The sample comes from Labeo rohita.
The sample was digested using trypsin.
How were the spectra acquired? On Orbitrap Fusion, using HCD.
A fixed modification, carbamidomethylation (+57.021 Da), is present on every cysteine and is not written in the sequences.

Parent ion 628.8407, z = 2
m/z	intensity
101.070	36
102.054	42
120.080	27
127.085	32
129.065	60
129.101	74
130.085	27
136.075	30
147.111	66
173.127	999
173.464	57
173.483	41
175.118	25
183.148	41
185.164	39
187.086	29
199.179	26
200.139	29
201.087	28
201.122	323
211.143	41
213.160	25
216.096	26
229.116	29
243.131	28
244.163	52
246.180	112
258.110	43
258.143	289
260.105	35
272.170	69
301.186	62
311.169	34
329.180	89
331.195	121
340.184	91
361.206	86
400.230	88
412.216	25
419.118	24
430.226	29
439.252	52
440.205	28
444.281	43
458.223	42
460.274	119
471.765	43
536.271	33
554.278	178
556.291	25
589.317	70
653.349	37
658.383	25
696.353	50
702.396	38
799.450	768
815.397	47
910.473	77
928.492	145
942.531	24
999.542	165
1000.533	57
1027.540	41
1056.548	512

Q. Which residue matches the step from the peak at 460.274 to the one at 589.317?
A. The gap comes to 129.043. The residue that fits is glutamate (E), residue mass 129.043.

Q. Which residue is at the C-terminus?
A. K, lysine.

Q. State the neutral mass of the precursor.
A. That works out to 1255.667 Da: (m/z − 1.00728) × 2.

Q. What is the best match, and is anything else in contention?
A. SLGAEPLEVDVK
Reliability: 99%

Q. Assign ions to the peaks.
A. 147.111 [y1 +K] | 246.180 [y2 +V] | 361.206 [y3 +D] | 460.274 [y4 +V] | 589.317 [y5 +E] | 702.396 [y6 +L] | 799.450 [y7 +P] | 400.230 [y7 2+] | 928.492 [y8 +E] | 1056.548 [y10 +GA] | 201.122 [b2 +SL] | 258.143 [b3 +G] | 329.180 [b4 +A] | 458.223 [b5 +E] | 129.101 [y1-H2O] | 130.085 [y1-NH3] | 311.169 [b4-H2O] | 173.127 [a2] | 301.186 [a4] | 430.226 [a5] | 101.070 [int. GA-CO] | 129.065 [int. GA] | 183.148 [int. PL-CO] | 201.087 [int. AE] | 211.143 [int. PL] | 229.116 [int. EV] | 243.131 [int. LE] | 340.184 [int. EPL] | 439.252 [int. PLEV] | 554.278 [int. PLEVD] | 653.349 [int. PLEVDV] | 102.054 [imm E]

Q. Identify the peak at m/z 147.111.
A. The peak at m/z 147.111 is y1: the last residue (K), charge 1+.

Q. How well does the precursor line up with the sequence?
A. Calc. m/z 628.8403, error +0.7 ppm.